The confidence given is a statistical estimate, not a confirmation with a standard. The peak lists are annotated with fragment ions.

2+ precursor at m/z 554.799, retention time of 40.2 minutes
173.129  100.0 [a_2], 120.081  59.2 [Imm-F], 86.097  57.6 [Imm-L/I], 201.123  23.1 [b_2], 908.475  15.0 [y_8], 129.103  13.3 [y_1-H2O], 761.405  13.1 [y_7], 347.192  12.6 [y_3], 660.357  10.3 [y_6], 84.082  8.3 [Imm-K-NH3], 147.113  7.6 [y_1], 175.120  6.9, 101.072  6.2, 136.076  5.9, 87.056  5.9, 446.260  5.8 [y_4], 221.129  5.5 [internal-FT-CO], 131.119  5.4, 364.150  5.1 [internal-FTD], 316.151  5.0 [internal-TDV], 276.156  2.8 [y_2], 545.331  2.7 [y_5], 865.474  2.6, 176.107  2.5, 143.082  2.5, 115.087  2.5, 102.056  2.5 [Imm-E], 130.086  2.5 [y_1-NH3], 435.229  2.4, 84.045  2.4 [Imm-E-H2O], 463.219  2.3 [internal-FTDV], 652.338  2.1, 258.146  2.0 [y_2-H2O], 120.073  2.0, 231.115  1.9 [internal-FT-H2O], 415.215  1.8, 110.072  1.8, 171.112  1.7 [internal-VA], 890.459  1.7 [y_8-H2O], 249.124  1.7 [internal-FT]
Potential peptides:
1) SLFTDVVAEK (0.99)
PTMs: none | Formula: C50H81N11O17 | Monoisotopic mass: 1107.5812 Da | Explained intensity: 88% | Bonds covered: 8 of 9 | Species: Bos taurus | Precursor neutral mass: 1107.583 Da | Stretches of unproven order: S1-L2

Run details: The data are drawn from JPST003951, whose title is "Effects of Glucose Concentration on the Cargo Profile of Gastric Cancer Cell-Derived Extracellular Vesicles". Sample origin: Mus musculus. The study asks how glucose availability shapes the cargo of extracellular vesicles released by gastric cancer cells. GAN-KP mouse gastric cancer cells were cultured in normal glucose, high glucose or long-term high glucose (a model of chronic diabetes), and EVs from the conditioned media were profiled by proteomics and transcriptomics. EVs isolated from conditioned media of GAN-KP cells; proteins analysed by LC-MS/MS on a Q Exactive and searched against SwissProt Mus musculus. The peptides come from proteins digested with trypsin. Instrument: Q Exactive.